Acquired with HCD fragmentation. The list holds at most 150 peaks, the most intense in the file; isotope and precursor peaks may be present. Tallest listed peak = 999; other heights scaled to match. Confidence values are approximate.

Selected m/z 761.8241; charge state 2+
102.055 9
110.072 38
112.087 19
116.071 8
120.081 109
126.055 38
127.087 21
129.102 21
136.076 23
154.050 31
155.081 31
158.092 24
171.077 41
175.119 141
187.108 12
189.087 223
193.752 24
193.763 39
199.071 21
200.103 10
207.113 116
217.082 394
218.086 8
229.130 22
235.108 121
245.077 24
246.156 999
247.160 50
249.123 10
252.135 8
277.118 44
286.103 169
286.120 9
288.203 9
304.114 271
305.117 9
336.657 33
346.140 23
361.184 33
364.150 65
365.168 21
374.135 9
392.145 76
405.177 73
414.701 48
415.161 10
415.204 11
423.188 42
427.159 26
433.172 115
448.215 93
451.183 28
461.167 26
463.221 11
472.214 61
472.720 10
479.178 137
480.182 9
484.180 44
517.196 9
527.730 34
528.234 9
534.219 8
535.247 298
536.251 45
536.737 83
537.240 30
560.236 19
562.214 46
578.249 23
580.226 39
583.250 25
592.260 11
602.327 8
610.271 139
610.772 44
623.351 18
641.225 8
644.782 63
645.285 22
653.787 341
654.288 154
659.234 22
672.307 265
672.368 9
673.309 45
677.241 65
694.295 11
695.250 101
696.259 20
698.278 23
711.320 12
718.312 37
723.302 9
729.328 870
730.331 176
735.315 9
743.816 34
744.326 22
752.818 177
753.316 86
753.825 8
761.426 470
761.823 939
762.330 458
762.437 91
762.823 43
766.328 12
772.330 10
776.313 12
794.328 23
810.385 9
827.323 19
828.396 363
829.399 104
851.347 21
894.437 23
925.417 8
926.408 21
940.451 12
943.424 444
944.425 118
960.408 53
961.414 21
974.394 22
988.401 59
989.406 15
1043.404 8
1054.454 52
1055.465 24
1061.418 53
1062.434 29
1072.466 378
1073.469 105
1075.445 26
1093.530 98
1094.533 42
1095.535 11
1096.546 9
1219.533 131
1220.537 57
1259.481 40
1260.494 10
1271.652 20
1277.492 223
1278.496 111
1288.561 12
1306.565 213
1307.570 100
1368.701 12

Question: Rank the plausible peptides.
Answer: SESFEDVGHSSDAR
ID confidence: 99%
Other contenders: none

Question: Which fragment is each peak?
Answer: y1 (175.119) | y2 (246.156) | y3 (361.184) | y4 (448.215) | y5 (535.247) | y6 (672.307) | y7 (729.328) | y7^2 (365.168) | y8 (828.396) | y8^2 (414.701) | y9 (943.424) | y9^2 (472.214) | y10 (1072.466) | y10^2 (536.737) | y11 (1219.533) | y11^2 (610.271) | y12 (1306.565) | y12^2 (653.787) | y13^2 (718.312) | b2 (217.082) | b3 (304.114) | b4 (451.183) | b5 (580.226) | b6 (695.250) | b7 (794.328) | b8 (851.347) | b9 (988.401) | b12 (1277.492) | y1-17 (158.092) | y2-17 (229.130) | y7-18 (711.320) | y8-18 (810.385) | y9-18 (925.417) | y10-18 (1054.454) | y10-18^2 (527.730) | y12-18 (1288.561) | y12-18^2 (644.782) | b2-18 (199.071) | b3-18 (286.103) | b4-18 (433.172) | b5-18 (562.214) | b6-18 (677.241) | b7-18 (776.313) | b12-18 (1259.481) | a2 (189.087) | a4 (423.188) | a7 (766.328) | a9 (960.408) | precursor-18^2 (752.818) | precursor^2 (761.823) | int SF-28 (207.113) | int SF (235.108) | int ED (245.077) | int FE-28 (249.123) | int FE (277.118) | int ESF-18 (346.140) | int ESF (364.150) | int FED-18 (374.135) | int FED (392.145) | int HSSD (427.159) | int SFED (479.178) | imm(E) (102.055) | imm(H) (110.072) | imm(R-17) (112.087) | imm(F) (120.081) | b2 iso1 (218.086) | y2 iso1 (247.160) | b3 iso1 (305.117) | y8^2 iso1 (415.204) | y9^2 iso1 (472.720) | int SFED iso1 (480.182) | y10-18^2 iso1 (528.234) | y5 iso1 (536.251) | y10^2 iso1 (537.240) | y11^2 iso1 (610.772) | y12-18^2 iso1 (645.285) | y12^2 iso1 (654.288) | y6 iso1 (673.309) | b6 iso1 (696.259) | y7 iso1 (730.331) | precursor-18^2 iso1 (753.316) | precursor^2 iso1 (762.330) | y8 iso1 (829.399) | y9 iso1 (944.425) | a9 iso1 (961.414) | b9 iso1 (989.406) | y10-18 iso1 (1055.465) | y10 iso1 (1073.469) | y11 iso1 (1220.537) | b12-18 iso1 (1260.494) | b12 iso1 (1278.496) | y12 iso1 (1307.570)

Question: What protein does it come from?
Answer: Cytochrome b5 type B (CYB5B, O43169), residues 75 to 88.

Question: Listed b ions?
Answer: b2, b3, b4, b5, b6, b7, b8, b9 and b12.

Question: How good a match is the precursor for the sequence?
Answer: The calculated value is m/z 761.8239, and the resulting error is +0.3 ppm.